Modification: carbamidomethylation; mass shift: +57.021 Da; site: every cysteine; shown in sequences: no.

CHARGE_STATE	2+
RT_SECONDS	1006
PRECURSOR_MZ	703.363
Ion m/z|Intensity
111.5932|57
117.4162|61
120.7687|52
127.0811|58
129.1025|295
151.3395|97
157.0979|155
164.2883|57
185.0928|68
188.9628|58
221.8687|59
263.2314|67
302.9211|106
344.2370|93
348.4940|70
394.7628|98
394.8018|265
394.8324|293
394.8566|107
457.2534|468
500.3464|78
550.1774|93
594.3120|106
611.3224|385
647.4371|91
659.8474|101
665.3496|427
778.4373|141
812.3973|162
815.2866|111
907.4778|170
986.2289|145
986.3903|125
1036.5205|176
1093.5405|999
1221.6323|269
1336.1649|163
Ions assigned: 457.2534 y_4, 594.3120 y_5 +H, 665.3496 y_6 +A, 778.4373 y_7 +I, 907.4778 y_8 +E, 1036.5205 y_9 +E, 1093.5405 y_10 +G, 1221.6323 y_11 +K, 611.3224 y_11(2+), 659.8474 y_12(2+) +P, 185.0928 b_2 +SP, 157.0979 a_2
Candidates:
1) SPKGEEIAHPNAR (prob. 99%)
Formula: C59H96N20O20 | Calculated mass: 1404.7110 Da | Share of listed intensity explained: 55% | Bonds covered: 9 of 12 | Order taken from the database: P10-R13

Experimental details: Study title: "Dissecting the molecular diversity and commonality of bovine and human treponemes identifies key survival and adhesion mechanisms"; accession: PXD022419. The protease here was trypsin. Source instrument: Q Exactive.